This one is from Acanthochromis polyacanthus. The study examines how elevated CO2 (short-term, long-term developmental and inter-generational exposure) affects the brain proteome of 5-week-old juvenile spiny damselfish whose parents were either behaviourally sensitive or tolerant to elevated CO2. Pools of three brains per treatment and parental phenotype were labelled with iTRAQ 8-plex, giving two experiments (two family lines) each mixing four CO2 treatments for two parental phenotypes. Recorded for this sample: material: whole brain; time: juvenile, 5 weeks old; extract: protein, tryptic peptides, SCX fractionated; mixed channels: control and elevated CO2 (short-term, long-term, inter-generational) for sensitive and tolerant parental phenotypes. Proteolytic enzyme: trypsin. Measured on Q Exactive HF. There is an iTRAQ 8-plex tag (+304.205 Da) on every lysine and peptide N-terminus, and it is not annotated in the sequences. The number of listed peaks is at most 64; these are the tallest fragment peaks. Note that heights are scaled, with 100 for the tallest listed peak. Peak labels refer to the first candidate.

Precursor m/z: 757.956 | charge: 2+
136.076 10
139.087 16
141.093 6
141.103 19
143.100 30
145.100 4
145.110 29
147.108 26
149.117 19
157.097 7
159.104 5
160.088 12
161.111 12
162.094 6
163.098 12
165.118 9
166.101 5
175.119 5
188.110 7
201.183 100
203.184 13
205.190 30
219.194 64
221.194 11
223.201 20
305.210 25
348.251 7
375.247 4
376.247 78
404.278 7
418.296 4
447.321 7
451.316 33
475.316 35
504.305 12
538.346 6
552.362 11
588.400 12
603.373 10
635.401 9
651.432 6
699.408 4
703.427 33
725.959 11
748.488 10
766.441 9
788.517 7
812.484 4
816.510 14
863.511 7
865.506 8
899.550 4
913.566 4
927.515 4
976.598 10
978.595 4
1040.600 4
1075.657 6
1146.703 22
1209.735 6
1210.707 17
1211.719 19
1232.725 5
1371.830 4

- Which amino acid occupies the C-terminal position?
  Lysine, symbol K.

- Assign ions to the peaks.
  y1 +K (451.316) | y2 +T (552.362) | y3 +M[Oxidation] (699.408) | y4 +I (812.484) | y5 +D (927.515) | y6 +L (1040.600) | b1 +A (376.247) | b2 +V (475.316) | b3 +L (588.400) | b4 +D (703.427) | b5 +I (816.510) | y3-64 (635.401) | y4-64 (748.488) | y5-64 (863.511) | y6-64 (976.598) | y7-64 (1075.657) | b6-64 (899.550) | a1 (348.251) | a2 (447.321) | a5 (788.517) | prec-64^2 (725.959) | whole tag (305.210)

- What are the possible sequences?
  {"AVLDIM[Oxidation]TK": "99%"}

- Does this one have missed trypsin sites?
  No missed cleavages.

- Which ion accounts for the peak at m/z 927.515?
  m/z: 927.515 | Ion: y5 | Description: the last 5 residues (DIMTK), charge 1+